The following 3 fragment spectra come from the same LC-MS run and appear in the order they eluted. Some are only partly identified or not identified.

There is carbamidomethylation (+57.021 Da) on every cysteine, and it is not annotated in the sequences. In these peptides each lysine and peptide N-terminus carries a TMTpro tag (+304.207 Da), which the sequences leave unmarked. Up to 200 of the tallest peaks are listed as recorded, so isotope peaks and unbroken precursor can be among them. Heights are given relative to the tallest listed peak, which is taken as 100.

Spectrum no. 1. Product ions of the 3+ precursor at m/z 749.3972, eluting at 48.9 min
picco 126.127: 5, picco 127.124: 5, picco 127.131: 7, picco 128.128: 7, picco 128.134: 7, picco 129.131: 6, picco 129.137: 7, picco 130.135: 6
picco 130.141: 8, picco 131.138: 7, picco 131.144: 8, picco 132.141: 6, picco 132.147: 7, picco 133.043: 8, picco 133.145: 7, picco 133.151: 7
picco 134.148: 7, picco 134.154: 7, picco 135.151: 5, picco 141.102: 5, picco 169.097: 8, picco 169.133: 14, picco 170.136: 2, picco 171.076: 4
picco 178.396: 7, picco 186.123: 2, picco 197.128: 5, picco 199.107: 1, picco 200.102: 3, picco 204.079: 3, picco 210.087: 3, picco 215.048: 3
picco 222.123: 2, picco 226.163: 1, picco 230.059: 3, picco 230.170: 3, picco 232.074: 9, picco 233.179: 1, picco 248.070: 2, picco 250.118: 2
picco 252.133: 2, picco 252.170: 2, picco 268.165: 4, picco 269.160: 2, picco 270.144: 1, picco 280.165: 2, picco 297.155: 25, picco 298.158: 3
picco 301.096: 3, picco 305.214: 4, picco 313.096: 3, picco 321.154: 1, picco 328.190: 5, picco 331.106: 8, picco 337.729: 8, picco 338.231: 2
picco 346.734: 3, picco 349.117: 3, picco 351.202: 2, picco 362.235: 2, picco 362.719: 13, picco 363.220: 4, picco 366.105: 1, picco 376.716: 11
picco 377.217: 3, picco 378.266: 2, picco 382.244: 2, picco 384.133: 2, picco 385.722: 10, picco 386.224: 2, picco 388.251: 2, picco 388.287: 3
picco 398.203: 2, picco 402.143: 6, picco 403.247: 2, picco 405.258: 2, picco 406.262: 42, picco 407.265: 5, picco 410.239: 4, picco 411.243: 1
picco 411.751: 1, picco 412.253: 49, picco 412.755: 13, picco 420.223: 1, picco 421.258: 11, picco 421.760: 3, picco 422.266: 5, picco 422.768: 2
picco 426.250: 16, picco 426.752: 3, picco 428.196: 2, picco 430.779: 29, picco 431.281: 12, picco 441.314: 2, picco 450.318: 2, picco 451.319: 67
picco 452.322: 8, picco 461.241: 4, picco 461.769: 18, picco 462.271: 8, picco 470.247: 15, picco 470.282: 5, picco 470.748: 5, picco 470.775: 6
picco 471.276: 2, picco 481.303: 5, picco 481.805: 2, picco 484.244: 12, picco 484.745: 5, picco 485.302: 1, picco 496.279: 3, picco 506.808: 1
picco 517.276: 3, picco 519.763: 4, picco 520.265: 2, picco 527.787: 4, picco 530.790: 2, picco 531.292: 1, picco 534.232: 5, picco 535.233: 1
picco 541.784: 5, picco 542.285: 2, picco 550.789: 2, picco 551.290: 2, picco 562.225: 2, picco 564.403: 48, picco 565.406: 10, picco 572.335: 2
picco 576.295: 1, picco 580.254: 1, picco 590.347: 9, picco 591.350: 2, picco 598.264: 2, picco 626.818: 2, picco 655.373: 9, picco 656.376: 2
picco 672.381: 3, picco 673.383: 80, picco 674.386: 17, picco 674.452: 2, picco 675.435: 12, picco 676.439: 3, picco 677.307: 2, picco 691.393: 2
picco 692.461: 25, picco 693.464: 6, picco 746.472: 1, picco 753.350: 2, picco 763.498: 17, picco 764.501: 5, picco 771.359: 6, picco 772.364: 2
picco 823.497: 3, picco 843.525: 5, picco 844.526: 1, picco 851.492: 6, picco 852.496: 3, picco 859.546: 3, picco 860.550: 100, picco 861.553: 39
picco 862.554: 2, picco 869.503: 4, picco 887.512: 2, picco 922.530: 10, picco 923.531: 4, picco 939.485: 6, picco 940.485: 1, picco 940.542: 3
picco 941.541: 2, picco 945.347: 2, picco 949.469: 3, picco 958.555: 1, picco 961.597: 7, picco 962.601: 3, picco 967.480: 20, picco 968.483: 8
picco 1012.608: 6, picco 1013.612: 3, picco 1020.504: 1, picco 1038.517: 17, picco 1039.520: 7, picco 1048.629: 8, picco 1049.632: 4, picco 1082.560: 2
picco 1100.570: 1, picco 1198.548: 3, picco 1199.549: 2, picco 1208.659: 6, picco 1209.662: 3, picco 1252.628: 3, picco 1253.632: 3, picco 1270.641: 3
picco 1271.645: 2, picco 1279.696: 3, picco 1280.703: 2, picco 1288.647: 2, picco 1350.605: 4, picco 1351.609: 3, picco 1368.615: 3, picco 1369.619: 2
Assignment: TPST(+79.97)PVACSTPAQLK (prob. 0.95)
Molecular formula: C82[13C]14H163N20[15N]4O32PS
Share of listed intensity explained: 68%
Protein match: ATPase family AAA domain-containing protein 2 (ATAD2, Q6PL18)
Peak assignments: y5 = 860.550 | b4-H3PO4 = 673.383 | y1 = 451.319 | y2 = 564.403 | b1 = 406.262 | y5 iso1 = 861.553 | y5++ = 430.779 | internal PAQ = 297.155 | y3 = 692.461 | b6 = 967.480 | b4-H3PO4 iso1 = 674.386 | y4 = 763.498 | b7 = 1038.517 | internal PV-CO = 169.133 | y5++ iso1 = 431.281 | y3-NH3 = 675.435 | y2 iso1 = 565.406 | b3 = 590.347 | internal AC = 232.074 | reporter = 130.141 | y1 iso1 = 452.322 | internal CST-H2O = 331.106 | reporter = 131.144 | immonium C(cam) = 133.043 | internal PA = 169.097 | y7 = 1048.629 | b6 iso1 = 968.483 | reporter = 127.131 | reporter = 133.145 | reporter = 133.151 | reporter = 134.154 | reporter = 132.147 | y6 = 961.597 | reporter = 128.134 | reporter = 128.128 | reporter = 131.138 | reporter = 129.137 | reporter = 134.148 | b7 iso1 = 1039.520 | reporter = 132.141 | b4 = 771.359 | reporter = 129.131 | y3 iso1 = 693.464 | a6 = 939.485 | y8 = 1208.659 | reporter = 130.135 | y4 iso1 = 764.501 | reporter = 126.127 | y6++ = 481.303 | reporter = 135.151 | internal PV = 197.128 | reporter = 127.124 | internal PA-CO = 141.102 | b1 iso1 = 407.265 | y5-NH3 = 843.525 | b6-H3PO4 = 869.503 | internal PVA = 268.165 | cleaved tag = 305.214 | internal PAQL = 410.239 | y7 iso1 = 1049.632 | y9 = 1279.696 | b7-H3PO4 = 940.542 | internal CS-H2O = 230.059 | y3-NH3 iso1 = 676.439 | internal PAQ iso1 = 298.158 | b6-H2O = 949.469 | b10-H2O = 1368.615 | y8 iso1 = 1209.662 | y6 iso1 = 962.601 | b8 = 1198.548 | internal AC-CO = 204.079 | internal AQ = 200.102 | y3++ = 346.734 | internal CST = 349.117 | internal TPAQ = 398.203 | y3-H2O = 674.452 | internal PVAC = 428.196 | y5 iso2 = 862.554 | b10-H2O iso1 = 1369.619 | b3 iso1 = 591.350 | b3-H2O = 572.335 | internal TPA-H2O = 252.133 | b8 iso1 = 1199.549 | a1 = 378.266 | internal CS = 248.070 | b4-H2O = 753.350 | y6++ iso1 = 481.805 | b10-H3PO4 = 1288.647 | b4 iso1 = 772.364 | y9 iso1 = 1280.703 | internal PV-CO iso1 = 170.136 | internal PST(+79.97)PV = 562.225 | b7-H3PO4 iso1 = 941.541 | y4-NH3 = 746.472 | y1++ = 226.163 | y5-NH3 iso1 = 844.526 | b2-H2O = 485.302 | internal PST(+79.97) = 366.105 | internal TPA = 270.144 | internal TP = 199.107 | a6 iso1 = 940.485 | internal PAQL iso1 = 411.243 | b8-H3PO4 = 1100.570 | b7-H2O = 1020.504

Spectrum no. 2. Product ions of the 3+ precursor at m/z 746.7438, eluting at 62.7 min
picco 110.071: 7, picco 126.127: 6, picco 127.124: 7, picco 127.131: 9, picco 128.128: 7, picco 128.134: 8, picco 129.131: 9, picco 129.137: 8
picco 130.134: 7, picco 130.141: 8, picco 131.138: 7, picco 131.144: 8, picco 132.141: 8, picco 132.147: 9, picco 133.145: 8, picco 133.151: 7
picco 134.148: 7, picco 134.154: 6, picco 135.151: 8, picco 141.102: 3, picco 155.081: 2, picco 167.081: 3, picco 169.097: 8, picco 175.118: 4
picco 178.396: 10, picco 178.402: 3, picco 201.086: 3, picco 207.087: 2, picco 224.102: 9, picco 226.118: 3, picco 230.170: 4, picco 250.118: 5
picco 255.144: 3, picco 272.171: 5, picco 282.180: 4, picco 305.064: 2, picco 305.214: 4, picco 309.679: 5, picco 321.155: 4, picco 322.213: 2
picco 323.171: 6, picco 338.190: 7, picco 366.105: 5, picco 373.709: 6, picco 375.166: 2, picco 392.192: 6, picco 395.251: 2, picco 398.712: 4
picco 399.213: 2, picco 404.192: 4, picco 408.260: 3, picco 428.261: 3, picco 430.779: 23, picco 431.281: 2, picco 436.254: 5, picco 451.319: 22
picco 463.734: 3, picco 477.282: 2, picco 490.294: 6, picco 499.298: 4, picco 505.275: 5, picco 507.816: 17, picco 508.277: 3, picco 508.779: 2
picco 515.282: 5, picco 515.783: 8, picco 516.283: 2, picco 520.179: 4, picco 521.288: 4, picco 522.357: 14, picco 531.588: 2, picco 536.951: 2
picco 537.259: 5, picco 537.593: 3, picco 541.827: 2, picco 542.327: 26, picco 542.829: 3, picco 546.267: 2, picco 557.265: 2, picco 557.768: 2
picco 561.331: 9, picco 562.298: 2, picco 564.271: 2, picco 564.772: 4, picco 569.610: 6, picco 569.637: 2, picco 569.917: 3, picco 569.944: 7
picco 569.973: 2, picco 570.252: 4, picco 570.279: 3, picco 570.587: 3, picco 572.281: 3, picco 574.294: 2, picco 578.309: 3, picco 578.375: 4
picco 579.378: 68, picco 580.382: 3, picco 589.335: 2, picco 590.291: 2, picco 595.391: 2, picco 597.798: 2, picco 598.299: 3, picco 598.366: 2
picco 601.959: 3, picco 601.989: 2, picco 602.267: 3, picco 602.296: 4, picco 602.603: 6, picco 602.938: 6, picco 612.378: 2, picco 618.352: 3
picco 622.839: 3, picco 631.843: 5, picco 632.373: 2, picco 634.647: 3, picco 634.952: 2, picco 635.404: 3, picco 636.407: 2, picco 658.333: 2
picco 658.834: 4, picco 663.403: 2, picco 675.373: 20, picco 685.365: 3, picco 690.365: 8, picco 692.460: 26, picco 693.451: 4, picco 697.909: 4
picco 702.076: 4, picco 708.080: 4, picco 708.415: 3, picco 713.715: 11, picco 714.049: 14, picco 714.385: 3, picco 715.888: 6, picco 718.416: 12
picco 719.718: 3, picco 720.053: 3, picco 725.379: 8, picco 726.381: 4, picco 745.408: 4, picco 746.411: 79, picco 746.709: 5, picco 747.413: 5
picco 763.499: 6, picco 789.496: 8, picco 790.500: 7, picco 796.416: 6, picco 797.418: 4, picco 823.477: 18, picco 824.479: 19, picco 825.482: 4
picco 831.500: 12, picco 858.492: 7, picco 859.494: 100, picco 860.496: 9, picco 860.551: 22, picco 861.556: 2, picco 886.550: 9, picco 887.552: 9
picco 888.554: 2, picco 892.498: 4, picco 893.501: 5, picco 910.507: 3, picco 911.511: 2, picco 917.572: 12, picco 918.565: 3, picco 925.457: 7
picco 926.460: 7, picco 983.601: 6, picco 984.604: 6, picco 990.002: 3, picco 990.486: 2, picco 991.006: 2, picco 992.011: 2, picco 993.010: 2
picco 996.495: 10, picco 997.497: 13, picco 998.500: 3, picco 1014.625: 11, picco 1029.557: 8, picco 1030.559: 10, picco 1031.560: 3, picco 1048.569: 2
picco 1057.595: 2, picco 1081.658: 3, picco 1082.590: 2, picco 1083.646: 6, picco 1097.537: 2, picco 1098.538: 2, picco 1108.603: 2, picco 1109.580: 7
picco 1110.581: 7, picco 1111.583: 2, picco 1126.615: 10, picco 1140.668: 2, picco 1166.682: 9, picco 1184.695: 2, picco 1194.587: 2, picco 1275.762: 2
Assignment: GGAAGGALPTS(+79.97)PGPALGAK (prob. 0.98)
Molecular formula: C83[13C]14H163N22[15N]4O31P
Share of listed intensity explained: 48%
Protein match: Inactive phospholipase C-like protein 2 (PLCL2, Q9UPR0)
Peak assignments: b8 = 859.494 | y3 = 579.378 | y9-H3PO4++ = 542.327 | y4 = 692.460 | y6++ = 430.779 | y6 = 860.551 | y1 = 451.319 | b6 = 675.373 | y8++ = 507.816 | y2 = 522.357 | y7 = 917.572 | a8 = 831.500 | y8 = 1014.625 | b11-H3PO4 = 1126.615 | b8 iso1 = 860.496 | reporter = 132.147 | reporter = 127.131 | b4 = 561.331 | reporter = 129.131 | reporter = 132.141 | reporter = 128.134 | reporter = 133.145 | y11++ = 690.365 | reporter = 129.137 | internal PA = 169.097 | reporter = 135.151 | reporter = 131.144 | reporter = 130.141 | reporter = 130.134 | reporter = 127.124 | reporter = 128.128 | reporter = 131.138 | reporter = 134.148 | reporter = 133.151 | b3 = 490.294 | reporter = 134.154 | internal PGPA = 323.171 | y9-H3PO4 = 1083.646 | y5 = 763.499 | reporter = 126.127 | internal PGPAL = 436.254 | internal PTS(+79.97) = 366.105 | internal PTS(+79.97)PG = 520.179 | y8-NH3++ = 499.298 | cleaved tag = 305.214 | internal ALP = 282.180 | b5 = 618.352 | y9-H3PO4++ iso1 = 542.829 | internal GPA = 226.118 | y3 iso1 = 580.382 | internal PA-CO = 141.102 | b10 = 1057.595 | internal PG = 155.081 | y6 iso1 = 861.556 | y6++ iso1 = 431.281 | y10-H3PO4 = 1184.695

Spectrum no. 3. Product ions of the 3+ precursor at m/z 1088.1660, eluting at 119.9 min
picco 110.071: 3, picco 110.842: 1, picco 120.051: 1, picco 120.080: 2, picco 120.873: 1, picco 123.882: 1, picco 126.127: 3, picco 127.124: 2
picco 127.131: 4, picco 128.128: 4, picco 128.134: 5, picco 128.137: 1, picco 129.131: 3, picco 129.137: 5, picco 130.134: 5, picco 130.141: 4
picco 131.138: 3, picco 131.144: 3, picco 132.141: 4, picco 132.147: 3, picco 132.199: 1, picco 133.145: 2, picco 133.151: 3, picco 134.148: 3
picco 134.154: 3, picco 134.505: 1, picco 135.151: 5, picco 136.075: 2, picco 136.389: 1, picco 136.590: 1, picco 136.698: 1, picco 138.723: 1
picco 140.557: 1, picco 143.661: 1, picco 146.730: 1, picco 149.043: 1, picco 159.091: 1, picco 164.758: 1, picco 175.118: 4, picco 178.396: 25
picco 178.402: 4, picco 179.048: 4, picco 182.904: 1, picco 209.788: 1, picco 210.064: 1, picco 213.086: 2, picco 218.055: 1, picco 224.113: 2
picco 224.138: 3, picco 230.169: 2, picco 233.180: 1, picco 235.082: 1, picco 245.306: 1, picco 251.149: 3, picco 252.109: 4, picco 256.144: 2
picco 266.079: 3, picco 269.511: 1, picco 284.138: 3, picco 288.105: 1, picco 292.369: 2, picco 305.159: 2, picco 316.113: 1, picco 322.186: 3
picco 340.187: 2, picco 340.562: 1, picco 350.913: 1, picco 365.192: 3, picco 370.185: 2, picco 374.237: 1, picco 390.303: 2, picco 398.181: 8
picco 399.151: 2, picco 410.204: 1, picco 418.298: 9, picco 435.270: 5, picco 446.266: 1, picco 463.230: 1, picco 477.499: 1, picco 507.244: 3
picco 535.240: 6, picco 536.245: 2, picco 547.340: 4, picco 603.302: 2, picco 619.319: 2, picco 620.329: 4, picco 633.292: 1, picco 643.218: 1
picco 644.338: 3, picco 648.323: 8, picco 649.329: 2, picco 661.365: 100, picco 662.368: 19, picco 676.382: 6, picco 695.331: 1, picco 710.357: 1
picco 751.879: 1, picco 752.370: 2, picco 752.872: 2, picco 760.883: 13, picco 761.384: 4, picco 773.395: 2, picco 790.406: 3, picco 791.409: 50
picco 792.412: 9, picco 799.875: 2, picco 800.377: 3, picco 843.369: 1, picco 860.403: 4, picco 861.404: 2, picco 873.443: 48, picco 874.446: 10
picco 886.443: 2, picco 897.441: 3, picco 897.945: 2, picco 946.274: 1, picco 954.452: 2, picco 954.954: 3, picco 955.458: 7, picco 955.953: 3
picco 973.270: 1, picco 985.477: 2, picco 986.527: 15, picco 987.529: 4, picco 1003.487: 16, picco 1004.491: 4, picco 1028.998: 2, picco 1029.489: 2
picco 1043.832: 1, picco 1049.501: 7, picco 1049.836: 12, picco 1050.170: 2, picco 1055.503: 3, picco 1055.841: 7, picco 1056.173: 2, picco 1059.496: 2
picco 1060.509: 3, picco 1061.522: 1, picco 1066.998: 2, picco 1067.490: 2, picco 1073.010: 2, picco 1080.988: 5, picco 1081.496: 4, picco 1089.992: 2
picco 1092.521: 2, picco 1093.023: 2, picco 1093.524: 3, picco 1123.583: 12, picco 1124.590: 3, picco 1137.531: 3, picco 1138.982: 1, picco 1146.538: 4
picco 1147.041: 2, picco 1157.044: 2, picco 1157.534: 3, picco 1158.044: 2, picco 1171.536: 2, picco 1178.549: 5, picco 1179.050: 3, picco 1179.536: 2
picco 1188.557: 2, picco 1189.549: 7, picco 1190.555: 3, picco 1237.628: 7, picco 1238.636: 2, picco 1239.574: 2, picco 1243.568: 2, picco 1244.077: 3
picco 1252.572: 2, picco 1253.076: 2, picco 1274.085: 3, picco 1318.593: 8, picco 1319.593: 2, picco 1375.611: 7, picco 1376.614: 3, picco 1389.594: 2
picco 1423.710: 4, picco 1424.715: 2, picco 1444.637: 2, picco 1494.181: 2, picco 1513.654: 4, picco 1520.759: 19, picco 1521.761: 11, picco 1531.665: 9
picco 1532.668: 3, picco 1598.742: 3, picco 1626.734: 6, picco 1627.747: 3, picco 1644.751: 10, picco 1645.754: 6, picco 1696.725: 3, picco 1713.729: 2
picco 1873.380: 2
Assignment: LEEDPDGEEGS(+79.97)SIPWNHLPDPEIFR (prob. 0.50); or LEEDPDGEEGSS(+79.97)IPWNHLPDPEIFR (prob. 0.50)
Protein match: Zinc finger protein 24 (ZNF24, P17028)
Peak assignments, taking the likeliest candidate: y5 = 661.365 | b4 = 791.409 | y7 = 873.443 | y5 iso1 = 662.368 | y12 = 1520.759 | b6 = 1003.487 | y8 = 986.527 | y12++ = 760.883 | y9 = 1123.583 | y12 iso1 = 1521.761 | y7 iso1 = 874.446 | b13-H3PO4 = 1644.751 | b12-H3PO4 = 1531.665 | b1 = 418.298 | b4 iso1 = 792.412 | b9 = 1318.593 | internal PWN = 398.181 | internal PWNHL = 648.323 | y10 = 1237.628 | b8 = 1189.549 | parent-H3PO4+++ iso1 = 1055.841 | b10 = 1375.611 | internal PWNH = 535.240 | b3 = 676.382 | b13-H3PO4 iso1 = 1645.754 | reporter = 128.134 | reporter = 130.134 | y3 = 435.270 | reporter = 135.151 | reporter = 129.137 | reporter = 132.141 | y12++ iso1 = 761.384 | y8 iso1 = 987.529 | b2 = 547.340 | internal NH = 252.109 | b6 iso1 = 1004.491 | y1 = 175.118 | y11 = 1423.710 | b18-H3PO4++ = 1146.538 | reporter = 130.141 | reporter = 127.131 | reporter = 128.128 | reporter = 131.144 | reporter = 131.138 | internal NHL = 365.192 | b7 = 1060.509 | internal HL = 251.149 | reporter = 134.148 | reporter = 129.131 | y2 = 322.186 | internal PW = 284.138 | parent-H3PO4+++ = 1055.503 | b12-H3PO4 iso1 = 1532.668 | reporter = 132.147 | reporter = 134.154 | reporter = 133.151 | immonium H = 110.071 | y5-NH3 = 644.338 | reporter = 126.127 | y9 iso1 = 1124.590 | b10 iso1 = 1376.614 | b8 iso1 = 1190.555 | b9 iso1 = 1319.593 | b20-H3PO4++ iso1 = 1253.076 | b17-H3PO4++ = 1089.992 | a1 = 390.303 | b4-H2O = 773.395 | b18-H3PO4++ iso1 = 1147.041 | internal PWNH iso1 = 536.245 | reporter = 133.145 | b20-H3PO4++ = 1252.572 | y10++ = 619.319 | y11 iso1 = 1424.715 | y12-NH3++ = 752.370 | b6-H2O = 985.477 | b11-H3PO4 = 1444.637 | reporter = 127.124 | y10 iso1 = 1238.636 | internal PW-CO = 256.144 | internal NH-CO = 224.113 | internal PEI = 340.187 | y12-NH3++ iso1 = 752.872 | internal PDGE = 399.151 | parent-H3PO4+++ iso2 = 1056.173 | immonium F = 120.080 | internal PWNHL iso1 = 649.329 | internal DP = 213.086 | b8-H2O = 1171.536 | y2-NH3 = 305.159 | y12-H2O++ = 751.879 | internal GEE = 316.113 | internal HLPD = 463.230 | b17++ = 1138.982 | immonium W = 159.091 | reporter = 128.137

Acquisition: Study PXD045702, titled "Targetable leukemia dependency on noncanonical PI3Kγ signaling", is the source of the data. Taxonomy: Homo sapiens. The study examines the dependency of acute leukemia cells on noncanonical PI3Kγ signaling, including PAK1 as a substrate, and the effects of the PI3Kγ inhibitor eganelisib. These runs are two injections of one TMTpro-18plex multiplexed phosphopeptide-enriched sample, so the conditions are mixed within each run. Urea lysis, reduction/alkylation, LysC/trypsin digestion, TMTpro-18plex labelling, Fe-NTA phosphopeptide enrichment (mini-phos), StageTip desalting; nanoLC on Accucore C18 column, Orbitrap Fusion Lumos with FAIMSpro, high-resolution MS2. Protease: trypsin. These are HCD spectra acquired on Orbitrap Fusion Lumos.